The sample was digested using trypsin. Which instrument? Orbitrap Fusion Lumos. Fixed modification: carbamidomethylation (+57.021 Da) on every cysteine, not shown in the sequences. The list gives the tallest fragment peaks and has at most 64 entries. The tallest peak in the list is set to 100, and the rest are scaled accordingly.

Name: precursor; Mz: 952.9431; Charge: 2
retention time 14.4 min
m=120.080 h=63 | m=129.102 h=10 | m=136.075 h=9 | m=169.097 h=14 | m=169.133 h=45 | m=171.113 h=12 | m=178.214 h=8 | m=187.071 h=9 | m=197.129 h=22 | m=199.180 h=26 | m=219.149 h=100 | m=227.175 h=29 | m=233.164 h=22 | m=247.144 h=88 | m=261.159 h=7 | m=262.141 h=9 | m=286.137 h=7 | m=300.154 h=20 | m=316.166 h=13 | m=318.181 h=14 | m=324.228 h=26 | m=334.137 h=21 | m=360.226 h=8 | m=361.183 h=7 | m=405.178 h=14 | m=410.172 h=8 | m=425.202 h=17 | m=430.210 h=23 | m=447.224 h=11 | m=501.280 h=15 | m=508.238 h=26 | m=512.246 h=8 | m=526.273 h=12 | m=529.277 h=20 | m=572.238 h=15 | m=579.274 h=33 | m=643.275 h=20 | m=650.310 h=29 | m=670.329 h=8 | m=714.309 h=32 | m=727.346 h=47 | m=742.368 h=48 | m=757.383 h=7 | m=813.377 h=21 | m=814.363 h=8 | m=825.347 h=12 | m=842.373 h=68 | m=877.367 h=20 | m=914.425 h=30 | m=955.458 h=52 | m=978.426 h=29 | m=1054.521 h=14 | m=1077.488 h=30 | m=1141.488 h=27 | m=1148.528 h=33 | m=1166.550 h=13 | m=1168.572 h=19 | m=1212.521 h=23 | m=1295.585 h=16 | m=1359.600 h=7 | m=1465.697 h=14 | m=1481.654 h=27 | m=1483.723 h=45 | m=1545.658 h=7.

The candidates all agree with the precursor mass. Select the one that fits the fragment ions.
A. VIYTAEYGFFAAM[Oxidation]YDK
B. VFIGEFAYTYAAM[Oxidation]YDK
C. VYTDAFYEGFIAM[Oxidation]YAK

B fits best. Matched b and y ions per candidate: 5 for A, 13 for B and 0 for C.

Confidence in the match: very strong
Assignments:
| m/z | ion |
|---|---|
| 120.080 | immonium F |
| 129.102 | y1-H2O |
| 136.075 | immonium Y |
| 219.149 | a2 |
| 247.144 | b2 |
| 262.141 | y2 |
| 300.154 | int IGE |
| 318.181 | int FIG |
| 334.137 | int GEF |
| 360.226 | b3 |
| 405.178 | int GEFA |
| 425.202 | y3 |
| 447.224 | int FIGE |
| 508.238 | y4-CH4SO |
| 572.238 | y4 |
| 579.274 | y5-CH4SO |
| 643.275 | y5 |
| 650.310 | y6-CH4SO |
| 714.309 | y6 |
| 813.377 | y7-CH4SO |
| 877.367 | y7 |
| 914.425 | y8-CH4SO |
| 978.426 | y8 |
| 1077.488 | y9-CH4SO |
| 1141.488 | y9 |
| 1148.528 | y10-CH4SO |
| 1212.521 | y10 |
| 1295.585 | y11-CH4SO |
| 1359.600 | y11 |
| 1481.654 | y13-CH4SO |
| 1545.658 | y13 |